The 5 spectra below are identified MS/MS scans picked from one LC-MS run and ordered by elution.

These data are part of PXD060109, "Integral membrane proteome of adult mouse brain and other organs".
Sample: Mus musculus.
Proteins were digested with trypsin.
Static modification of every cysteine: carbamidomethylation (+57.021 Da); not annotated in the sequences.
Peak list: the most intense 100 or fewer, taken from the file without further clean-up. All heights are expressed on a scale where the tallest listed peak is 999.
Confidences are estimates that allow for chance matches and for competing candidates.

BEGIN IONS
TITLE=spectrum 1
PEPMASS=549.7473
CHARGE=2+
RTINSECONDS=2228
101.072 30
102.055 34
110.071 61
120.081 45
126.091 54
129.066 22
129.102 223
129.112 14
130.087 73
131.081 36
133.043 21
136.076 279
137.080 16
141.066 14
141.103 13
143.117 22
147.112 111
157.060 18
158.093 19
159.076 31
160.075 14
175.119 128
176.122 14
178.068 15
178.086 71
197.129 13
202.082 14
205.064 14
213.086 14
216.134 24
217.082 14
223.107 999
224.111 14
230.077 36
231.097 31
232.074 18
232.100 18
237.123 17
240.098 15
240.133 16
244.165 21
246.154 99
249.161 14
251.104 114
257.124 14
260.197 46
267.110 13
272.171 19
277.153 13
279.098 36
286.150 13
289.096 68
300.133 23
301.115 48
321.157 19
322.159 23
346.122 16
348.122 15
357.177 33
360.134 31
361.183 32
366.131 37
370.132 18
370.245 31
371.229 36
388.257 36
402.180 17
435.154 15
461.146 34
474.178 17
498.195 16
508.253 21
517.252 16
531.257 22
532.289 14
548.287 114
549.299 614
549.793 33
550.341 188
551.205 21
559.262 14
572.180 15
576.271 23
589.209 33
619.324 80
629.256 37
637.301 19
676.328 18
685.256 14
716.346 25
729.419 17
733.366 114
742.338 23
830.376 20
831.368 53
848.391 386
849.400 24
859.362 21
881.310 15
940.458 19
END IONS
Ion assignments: 101.072 -> Imm-Q, 129.102 -> y1-H2O, 130.087 -> y1-NH3, 133.043 -> Imm-C(cam), 136.076 -> Imm-Y, 137.080 -> Imm-Y isotope, 147.112 -> y1, 202.082 -> internal-DN-CO, 223.107 -> a2, 224.111 -> a2 isotope, 230.077 -> internal-DN, 232.074 -> internal-AC, 251.104 -> b2, 260.197 -> y2, 279.098 -> internal-YD, 289.096 -> internal-CQ, 301.115 -> internal-DNA, 348.122 -> b3-H2O, 360.134 -> internal-ACQ, 366.131 -> b3, 370.245 -> y3-H2O, 371.229 -> y3-NH3, 388.257 -> y3, 402.180 -> internal-CQI, 461.146 -> internal-DNAC, 474.178 -> internal-NACQ, 531.257 -> y4-NH3, 619.324 -> y5, 716.346 -> y6-NH3, 733.366 -> y6, 830.376 -> y7-H2O, 831.368 -> y7-NH3, 848.391 -> y7, 849.400 -> y7 isotope
Peptide candidates: {"SYDNACQIK": "secure, 99%"}
Backbone bonds with an ion: 6 of 8
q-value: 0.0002

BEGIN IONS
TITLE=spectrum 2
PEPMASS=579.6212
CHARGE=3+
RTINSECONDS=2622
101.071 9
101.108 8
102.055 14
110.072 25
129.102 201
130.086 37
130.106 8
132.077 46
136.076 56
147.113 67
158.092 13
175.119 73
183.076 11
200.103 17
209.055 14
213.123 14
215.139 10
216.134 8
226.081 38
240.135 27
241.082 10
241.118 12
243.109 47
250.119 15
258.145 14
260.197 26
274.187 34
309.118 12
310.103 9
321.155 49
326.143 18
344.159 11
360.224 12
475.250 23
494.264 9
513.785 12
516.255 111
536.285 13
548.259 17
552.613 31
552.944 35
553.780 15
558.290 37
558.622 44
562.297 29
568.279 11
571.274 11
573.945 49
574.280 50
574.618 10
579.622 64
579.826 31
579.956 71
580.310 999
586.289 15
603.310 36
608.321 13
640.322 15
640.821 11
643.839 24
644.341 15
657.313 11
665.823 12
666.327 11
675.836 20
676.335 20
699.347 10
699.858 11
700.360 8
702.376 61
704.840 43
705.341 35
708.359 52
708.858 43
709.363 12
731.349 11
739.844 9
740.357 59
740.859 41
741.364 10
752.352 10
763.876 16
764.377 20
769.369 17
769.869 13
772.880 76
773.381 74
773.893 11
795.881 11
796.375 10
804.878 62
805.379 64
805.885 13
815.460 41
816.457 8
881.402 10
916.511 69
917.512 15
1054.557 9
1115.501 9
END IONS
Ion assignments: 101.108 -> a1, 102.055 -> Imm-E, 129.102 -> y1-H2O, 130.086 -> y1-NH3, 130.106 -> y1-H2O isotope, 147.113 -> y1, 240.135 -> b2-H2O, 241.118 -> b2-NH3, 258.145 -> b2, 260.197 -> y2, 494.264 -> y4, 558.290 -> p-CH4SO+++, 558.622 -> p-CH4SO+++ isotope, 573.945 -> p-NH3+++, 574.280 -> p-NH3+++ isotope, 574.618 -> p-NH3+++ 2nd isotope, 579.622 -> p+++, 579.956 -> p+++ isotope, 608.321 -> y11-CH4SO++, 640.322 -> y11++, 640.821 -> y11++ isotope, 643.839 -> y12-CH4SO++, 644.341 -> y12-CH4SO++ isotope, 675.836 -> y12++, 676.335 -> y12++ isotope, 708.359 -> y13-CH4SO++, 708.858 -> y13-CH4SO++ isotope, 709.363 -> y13-CH4SO++ 2nd isotope, 731.349 -> y13-H2O++, 740.357 -> y13++, 740.859 -> y13++ isotope, 741.364 -> y13++ 2nd isotope, 752.352 -> y6, 772.880 -> y14-CH4SO++, 773.381 -> y14-CH4SO++ isotope, 795.881 -> b14++, 804.878 -> y14++, 805.379 -> y14++ isotope, 805.885 -> y14++ 2nd isotope
Peptide candidates: {"KEEAGSLRNEESM[Oxidation]LK": "secure, 99%"}
Backbone bonds with an ion: 8 of 14
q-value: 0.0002

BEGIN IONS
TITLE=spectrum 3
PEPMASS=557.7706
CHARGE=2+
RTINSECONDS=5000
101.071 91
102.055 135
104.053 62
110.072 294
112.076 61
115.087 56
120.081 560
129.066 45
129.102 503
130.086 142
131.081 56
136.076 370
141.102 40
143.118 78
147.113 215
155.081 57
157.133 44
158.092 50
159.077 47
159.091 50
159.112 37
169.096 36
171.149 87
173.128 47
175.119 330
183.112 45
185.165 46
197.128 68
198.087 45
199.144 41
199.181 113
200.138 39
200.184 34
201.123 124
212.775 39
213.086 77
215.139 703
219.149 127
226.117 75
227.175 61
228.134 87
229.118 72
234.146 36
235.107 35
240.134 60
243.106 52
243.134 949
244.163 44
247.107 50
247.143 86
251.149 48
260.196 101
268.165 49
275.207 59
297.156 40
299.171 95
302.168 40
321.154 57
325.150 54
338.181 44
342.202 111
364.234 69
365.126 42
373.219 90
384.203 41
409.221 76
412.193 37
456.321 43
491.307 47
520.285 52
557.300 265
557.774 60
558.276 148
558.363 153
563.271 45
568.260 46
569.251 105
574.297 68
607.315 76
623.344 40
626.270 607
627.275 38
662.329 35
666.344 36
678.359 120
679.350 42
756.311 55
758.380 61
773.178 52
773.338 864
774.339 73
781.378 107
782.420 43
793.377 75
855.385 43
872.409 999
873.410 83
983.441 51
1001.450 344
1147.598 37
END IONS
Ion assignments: 102.055 -> Imm-E, 120.081 -> Imm-F, 136.076 -> Imm-Y, 158.092 -> y1-NH3, 175.119 -> y1, 201.123 -> internal-EV-CO, 215.139 -> a2, 219.149 -> internal-VF-CO, 229.118 -> internal-EV, 235.107 -> internal-AY, 243.134 -> b2, 247.143 -> internal-VF, 321.154 -> y2-NH3, 338.181 -> y2, 342.202 -> b3, 365.126 -> internal-FGC, 409.221 -> y3, 557.774 -> p++, 569.251 -> y4, 626.270 -> y5, 627.275 -> y5 isotope, 756.311 -> y6-NH3, 773.338 -> y6, 774.339 -> y6 isotope, 855.385 -> y7-NH3, 872.409 -> y7, 873.410 -> y7 isotope, 983.441 -> y8-H2O, 1001.450 -> y8
Peptide candidates: {"IEVFGCAYR": "secure, 99%"}
Backbone bonds with an ion: 8 of 8
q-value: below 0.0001

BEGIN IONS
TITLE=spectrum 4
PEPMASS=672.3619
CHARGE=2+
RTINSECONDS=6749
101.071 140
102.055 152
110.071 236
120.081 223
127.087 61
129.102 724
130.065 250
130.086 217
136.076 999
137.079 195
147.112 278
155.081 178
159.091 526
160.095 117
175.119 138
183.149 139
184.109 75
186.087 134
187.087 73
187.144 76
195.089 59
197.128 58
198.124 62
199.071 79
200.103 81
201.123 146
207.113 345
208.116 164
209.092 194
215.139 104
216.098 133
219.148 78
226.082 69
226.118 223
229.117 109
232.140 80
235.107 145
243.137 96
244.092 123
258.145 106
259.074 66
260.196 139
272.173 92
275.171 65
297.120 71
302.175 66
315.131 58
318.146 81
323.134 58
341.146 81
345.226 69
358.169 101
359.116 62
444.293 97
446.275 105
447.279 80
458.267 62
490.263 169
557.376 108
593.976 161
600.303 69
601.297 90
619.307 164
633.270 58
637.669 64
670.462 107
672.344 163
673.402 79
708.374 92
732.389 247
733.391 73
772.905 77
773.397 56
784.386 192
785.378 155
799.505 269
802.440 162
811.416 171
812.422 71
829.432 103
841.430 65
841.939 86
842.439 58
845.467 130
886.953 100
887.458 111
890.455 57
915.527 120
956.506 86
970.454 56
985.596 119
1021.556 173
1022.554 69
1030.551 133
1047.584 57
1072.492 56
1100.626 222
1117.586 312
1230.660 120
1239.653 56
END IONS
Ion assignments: 102.055 -> Imm-E, 175.119 -> y1, 216.098 -> a2, 226.082 -> b2-H2O, 232.140 -> y2, 244.092 -> b2, 345.226 -> y3, 359.116 -> b3, 444.293 -> y4, 557.376 -> y5, 670.462 -> y6, 799.505 -> y7, 985.596 -> y9, 1100.626 -> y10
Peptide candidates: {"NEDSVELLVLGR": "probable, 90%"}
Backbone bonds with an ion: 9 of 11
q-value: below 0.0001
Probable co-eluting peptide: NKDLEGQLSDLEQRLEK (3+), giving 147.112 -> y1, 358.169 -> b3, 600.303 -> b5, 673.402 -> y5, 785.378 -> b7, 802.440 -> y6, 915.527 -> y7, 1030.551 -> y8, 1117.586 -> y9, 1230.660 -> y10

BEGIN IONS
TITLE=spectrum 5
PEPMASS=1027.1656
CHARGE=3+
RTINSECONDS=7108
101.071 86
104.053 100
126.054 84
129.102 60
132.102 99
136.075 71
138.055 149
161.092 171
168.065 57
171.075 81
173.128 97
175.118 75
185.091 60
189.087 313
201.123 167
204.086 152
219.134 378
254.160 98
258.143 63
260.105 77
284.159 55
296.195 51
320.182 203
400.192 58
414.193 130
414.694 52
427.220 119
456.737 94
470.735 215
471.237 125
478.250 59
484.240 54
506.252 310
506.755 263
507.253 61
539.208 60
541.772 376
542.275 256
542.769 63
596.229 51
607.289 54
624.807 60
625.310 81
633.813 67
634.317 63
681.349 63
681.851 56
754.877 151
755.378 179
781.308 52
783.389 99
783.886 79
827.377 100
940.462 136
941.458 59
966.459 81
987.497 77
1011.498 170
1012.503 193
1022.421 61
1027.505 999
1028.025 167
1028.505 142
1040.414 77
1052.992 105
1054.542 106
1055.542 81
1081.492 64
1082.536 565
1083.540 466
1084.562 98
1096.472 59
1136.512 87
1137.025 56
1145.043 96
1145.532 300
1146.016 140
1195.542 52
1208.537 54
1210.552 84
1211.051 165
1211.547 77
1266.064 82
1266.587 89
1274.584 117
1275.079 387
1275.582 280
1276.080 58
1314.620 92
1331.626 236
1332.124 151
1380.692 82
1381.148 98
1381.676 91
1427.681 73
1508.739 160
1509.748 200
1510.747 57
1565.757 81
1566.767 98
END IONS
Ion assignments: 101.071 -> Imm-Q, 104.053 -> Imm-M, 132.102 -> y1, 136.075 -> Imm-Y, 161.092 -> internal-TS-CO, 171.075 -> internal-TS-H2O, 185.091 -> internal-PS, 189.087 -> internal-TS, 201.123 -> y2-H2O, 219.134 -> y2, 254.160 -> b2, 260.105 -> internal-QM, 320.182 -> y3, 414.193 -> b7++, 414.694 -> b7++ isotope, 427.220 -> internal-PSLE, 470.735 -> b8++, 471.237 -> b8++ isotope, 478.250 -> b4, 484.240 -> internal-PSLEG, 506.252 -> b9++, 506.755 -> b9++ isotope, 507.253 -> b9++ 2nd isotope, 539.208 -> internal-PGPDGD, 541.772 -> b10++, 542.275 -> b10++ isotope, 607.289 -> b5, 624.807 -> b12-H2O++, 625.310 -> b12-H2O++ isotope, 633.813 -> b12++, 634.317 -> b12++ isotope, 681.349 -> b13-H2O++, 681.851 -> b13-H2O++ isotope, 754.877 -> b14++, 755.378 -> b14++ isotope, 783.389 -> b15++, 783.886 -> b15++ isotope, 827.377 -> b7, 940.462 -> b8, 941.458 -> b8 isotope, 966.459 -> b19++, 1011.498 -> b9, 1012.503 -> b9 isotope, 1054.542 -> a10, 1055.542 -> a10 isotope, 1082.536 -> b10, 1083.540 -> b10 isotope, 1136.512 -> b23-NH3++, 1145.043 -> b23++, 1210.552 -> b24++, 1211.051 -> b24++ isotope, 1211.547 -> b24++ 2nd isotope, 1266.064 -> b25-NH3++, 1274.584 -> b25++, 1508.739 -> b14, 1509.748 -> b14 isotope, 1510.747 -> b14 2nd isotope, 1565.757 -> b15, 1566.767 -> b15 isotope
Peptide candidates: {"RPSHEGYLAAPSLEGPGPDGDGQMQLVTSL": "secure, 99%"}
Backbone bonds with an ion: 17 of 29
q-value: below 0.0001